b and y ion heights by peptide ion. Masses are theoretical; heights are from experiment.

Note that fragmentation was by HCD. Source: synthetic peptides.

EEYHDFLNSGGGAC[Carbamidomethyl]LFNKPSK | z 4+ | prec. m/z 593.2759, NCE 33
147.113 195 y1
234.145 999 y2
259.092 17 b2
331.198 150 y3
459.293 33 y4
497.263 82 y8 2+
532.781 28 y9 2+
559.215 12 b4
561.292 66 y10 2+
566.287 14 y16 3+
573.336 52 y5
589.803 125 y11 2+
618.314 164 y12 2+
661.830 93 y13 2+
674.242 37 b5
718.851 70 y14 2+
720.404 86 y6
821.310 51 b6
833.488 41 y7
934.394 38 b7
993.519 38 y8

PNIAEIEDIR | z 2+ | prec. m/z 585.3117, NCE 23
175.119 32 y1
212.103 731 b2
288.203 917 y2
325.187 579 b3
396.224 240 b4
403.230 82 y3
525.267 178 b5
532.273 219 y4
638.351 117 b6
645.357 309 y5
767.393 60 b7
774.399 519 y6
845.436 999 y7
882.420 682 b8
958.520 561 y8
1072.563 204 y9

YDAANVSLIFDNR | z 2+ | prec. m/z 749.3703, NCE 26
175.119 32 y1
279.098 276 b2
289.162 178 y2
350.135 242 b3
404.189 86 y3
421.172 73 b4
535.215 105 b5
551.257 346 y4
634.283 176 b6
664.341 413 y5
777.425 325 y6
834.399 27 b8
864.457 999 y7
947.483 29 b9
963.526 267 y8
1077.569 409 y9
1148.606 162 y10
1219.643 100 y11
1334.670 39 y12

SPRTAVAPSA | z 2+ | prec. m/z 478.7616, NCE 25
177.087 23 y2
185.092 78 b2
274.140 580 y3
306.677 3 b6 2+
341.193 8 b3
342.195 34 b7 2+
345.177 84 y4
390.722 129 b8 2+
434.238 52 b9 2+
442.241 4 b4
513.278 15 b5
612.346 166 b6
683.383 999 b7
867.468 21 b9

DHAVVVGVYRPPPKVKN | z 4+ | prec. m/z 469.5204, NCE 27
133.061 25 y1
253.093 151 b2
261.156 66 y2
261.637 3 b5 2+
311.171 21 b6 2+
324.130 115 b3
339.682 15 b7 2+
360.224 38 y3
366.201 41 b10 3+
366.885 16 y9 3+
390.242 9 y7 2+
398.552 4 b11 3+
399.908 31 y10 3+
418.915 96 y11 3+
423.199 350 b4
451.938 84 y12 3+
463.254 6 b13 3+
468.293 12 y8 2+
484.961 19 y13 3+
488.319 20 y4
517.984 10 y14 3+
522.267 588 b5
541.663 12 y15 3+
548.799 68 b10 2+
549.825 270 y9 2+
581.674 20 b16 3+
585.372 41 y5
587.349 4 y16 3+
597.325 21 b11 2+
599.359 103 y10 2+
621.336 35 b6
627.870 999 y11 2+
677.404 237 y12 2+
678.357 71 b7
726.938 72 y13 2+
779.477 29 y7